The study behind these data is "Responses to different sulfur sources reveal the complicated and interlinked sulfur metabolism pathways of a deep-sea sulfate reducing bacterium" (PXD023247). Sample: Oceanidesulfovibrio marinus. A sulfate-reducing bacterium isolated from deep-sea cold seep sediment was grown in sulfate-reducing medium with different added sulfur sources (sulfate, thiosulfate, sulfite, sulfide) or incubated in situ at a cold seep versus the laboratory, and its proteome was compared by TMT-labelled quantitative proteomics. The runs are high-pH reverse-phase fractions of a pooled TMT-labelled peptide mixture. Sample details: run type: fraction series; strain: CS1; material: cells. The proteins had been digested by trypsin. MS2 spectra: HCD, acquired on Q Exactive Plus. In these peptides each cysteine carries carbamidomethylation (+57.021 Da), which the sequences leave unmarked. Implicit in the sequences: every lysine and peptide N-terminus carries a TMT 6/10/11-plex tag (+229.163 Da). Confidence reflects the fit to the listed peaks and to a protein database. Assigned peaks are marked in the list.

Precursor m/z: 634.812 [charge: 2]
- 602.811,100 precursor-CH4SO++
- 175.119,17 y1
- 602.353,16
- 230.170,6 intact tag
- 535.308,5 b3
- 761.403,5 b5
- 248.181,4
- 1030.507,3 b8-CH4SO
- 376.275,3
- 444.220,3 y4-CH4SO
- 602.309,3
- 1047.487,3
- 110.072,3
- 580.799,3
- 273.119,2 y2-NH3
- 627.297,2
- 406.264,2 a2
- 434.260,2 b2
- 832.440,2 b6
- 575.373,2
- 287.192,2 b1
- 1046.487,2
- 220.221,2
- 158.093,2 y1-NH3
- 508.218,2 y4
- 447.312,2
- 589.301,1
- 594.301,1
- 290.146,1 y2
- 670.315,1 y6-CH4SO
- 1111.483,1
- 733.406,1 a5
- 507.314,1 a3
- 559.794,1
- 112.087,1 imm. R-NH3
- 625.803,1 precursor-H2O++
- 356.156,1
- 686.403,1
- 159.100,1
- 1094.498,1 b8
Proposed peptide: GFTPEAM[+15.9949]DR
Chance of being right: 99%
Alternatives: none found
PTMs: oxidation on M7
Elemental formula: C51[13C]4H86N13[15N]O18S
Calculated mass: 1267.6070 Da
Share of listed intensity explained: 76%
Backbone bonds with an ion: 7 of 8
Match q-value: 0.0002
Observed mass: 1267.609 Da
Order not shown by the fragments: P4-E5